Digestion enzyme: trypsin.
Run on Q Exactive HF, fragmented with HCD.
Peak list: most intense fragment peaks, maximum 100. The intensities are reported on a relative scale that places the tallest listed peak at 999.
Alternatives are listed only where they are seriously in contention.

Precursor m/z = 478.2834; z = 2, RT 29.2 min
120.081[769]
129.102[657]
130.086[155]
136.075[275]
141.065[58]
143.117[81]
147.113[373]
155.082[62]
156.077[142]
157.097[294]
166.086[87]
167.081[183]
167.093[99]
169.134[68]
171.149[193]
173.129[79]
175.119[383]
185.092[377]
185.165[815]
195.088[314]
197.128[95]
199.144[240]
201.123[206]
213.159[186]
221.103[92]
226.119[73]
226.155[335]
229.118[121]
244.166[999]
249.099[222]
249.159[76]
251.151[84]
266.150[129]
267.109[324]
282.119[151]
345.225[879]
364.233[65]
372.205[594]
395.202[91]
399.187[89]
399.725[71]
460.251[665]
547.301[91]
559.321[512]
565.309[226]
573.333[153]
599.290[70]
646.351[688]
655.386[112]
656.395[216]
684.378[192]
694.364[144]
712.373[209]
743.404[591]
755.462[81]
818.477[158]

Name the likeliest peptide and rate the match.
1) LVPSVN[+0.9840]GIR - very high

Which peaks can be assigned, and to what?
y3	345.225
a2	185.165
y6	646.351
y4	460.251
y7++	372.205
y7	743.404
y5	559.321
y1	175.119
b2	213.159
PSVN[+0.9840] internal	399.187

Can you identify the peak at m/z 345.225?
m/z 345.225 is identified as y3, representing the last 3 residues (GIR), charge 1+.

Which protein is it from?
C-1-tetrahydrofolate synthase, cytoplasmic (Mthfd1, Q922D8), residues 479 to 487.

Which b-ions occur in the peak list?
b2.